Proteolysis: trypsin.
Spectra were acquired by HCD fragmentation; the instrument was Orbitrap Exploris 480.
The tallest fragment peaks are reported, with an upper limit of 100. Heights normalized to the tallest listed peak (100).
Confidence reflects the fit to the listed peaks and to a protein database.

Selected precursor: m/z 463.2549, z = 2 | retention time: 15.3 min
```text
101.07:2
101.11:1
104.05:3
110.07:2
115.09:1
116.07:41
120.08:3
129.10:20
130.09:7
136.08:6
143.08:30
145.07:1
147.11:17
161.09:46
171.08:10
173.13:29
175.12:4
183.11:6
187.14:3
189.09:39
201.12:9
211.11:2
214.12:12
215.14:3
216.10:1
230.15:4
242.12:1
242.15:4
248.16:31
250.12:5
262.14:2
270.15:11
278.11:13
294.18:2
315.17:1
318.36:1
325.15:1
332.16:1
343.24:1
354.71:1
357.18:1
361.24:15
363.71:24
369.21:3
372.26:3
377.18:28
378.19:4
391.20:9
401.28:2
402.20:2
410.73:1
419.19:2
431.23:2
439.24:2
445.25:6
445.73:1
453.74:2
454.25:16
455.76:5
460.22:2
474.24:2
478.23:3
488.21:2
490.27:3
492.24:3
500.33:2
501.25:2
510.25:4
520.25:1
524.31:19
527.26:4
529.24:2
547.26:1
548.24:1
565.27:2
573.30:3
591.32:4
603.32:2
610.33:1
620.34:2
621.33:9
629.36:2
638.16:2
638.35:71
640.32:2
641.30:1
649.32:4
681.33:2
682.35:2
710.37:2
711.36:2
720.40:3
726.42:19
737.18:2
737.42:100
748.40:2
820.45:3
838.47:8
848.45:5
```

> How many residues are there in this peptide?
It contains 8 residues.

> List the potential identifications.
  STVNYITK	0.99

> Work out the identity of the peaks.
ion	m/z
y1	147.11
y2	248.16
y3	361.24
y4	524.31
y5	638.35
y6	737.42
y6²⁺	369.21
y7	838.47
b2	189.09
b4	402.20
b5	565.27
y1-H2O	129.10
y1-NH3	130.09
y2-H2O	230.15
y3-H2O	343.24
y5-H2O	620.34
y5-NH3	621.33
y6-NH3	720.40
y7-H2O	820.45
y7-H2O²⁺	410.73
b2-H2O	171.08
b3-H2O	270.15
b5-H2O	547.26
b5-NH3	548.24
a2	161.09
precursor-H2O²⁺	454.25
internal TV-CO	173.13
internal TV-H2O	183.11
internal IT-CO	187.14
internal TV	201.12
internal VN	214.12
internal IT	215.14
internal NY-CO	250.12
internal NY	278.11
internal TVN	315.17
internal VNY	377.18
internal NYI	391.20
internal TVNY	478.23
internal VNYI	490.27
Imm-K	101.11
Imm-Y	136.08